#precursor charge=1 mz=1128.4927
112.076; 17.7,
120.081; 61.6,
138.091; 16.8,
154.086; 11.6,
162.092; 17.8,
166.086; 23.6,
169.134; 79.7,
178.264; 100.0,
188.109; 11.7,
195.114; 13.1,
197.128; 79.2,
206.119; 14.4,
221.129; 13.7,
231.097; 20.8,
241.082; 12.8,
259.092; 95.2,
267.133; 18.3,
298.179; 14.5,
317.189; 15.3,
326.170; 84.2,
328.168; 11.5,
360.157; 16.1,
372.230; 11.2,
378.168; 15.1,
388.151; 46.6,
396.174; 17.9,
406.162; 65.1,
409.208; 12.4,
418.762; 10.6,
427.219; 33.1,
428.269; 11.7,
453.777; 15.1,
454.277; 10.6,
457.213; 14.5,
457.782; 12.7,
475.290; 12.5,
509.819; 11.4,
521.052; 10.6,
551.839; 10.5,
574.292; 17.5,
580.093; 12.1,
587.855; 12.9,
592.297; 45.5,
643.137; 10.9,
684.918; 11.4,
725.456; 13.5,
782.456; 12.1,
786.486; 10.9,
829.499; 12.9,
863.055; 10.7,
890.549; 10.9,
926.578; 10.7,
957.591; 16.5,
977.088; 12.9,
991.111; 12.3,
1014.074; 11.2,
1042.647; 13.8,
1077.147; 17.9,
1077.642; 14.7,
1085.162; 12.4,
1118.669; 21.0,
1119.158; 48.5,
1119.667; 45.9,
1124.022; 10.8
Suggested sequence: EEFMPVETF [firm]
Molecular formula: C52H73N9O17S | Intensity explained: 35% | Backbone bonds with an ion: 6 of 8 | Source protein: E3 ubiquitin-protein ligase UBR4 (UBR4, Q5T4S7)
Annotated peaks: 259.092: b2, 326.170: PVE internal, 406.162: b3, 120.081: Imm-F, 592.297: y5, 427.219: PVET internal, 166.086: y1, 231.097: a2, 267.133: y2, 396.174: y3, 574.292: y5-H2O, 378.168: a3, 457.213: MPVE internal, 328.168: MPV internal

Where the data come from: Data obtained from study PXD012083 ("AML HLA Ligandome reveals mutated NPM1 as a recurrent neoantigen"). The origin of the sample is Homo sapiens. The analysis was done without digesting the sample with a protease. Ion dissociation was performed by HCD.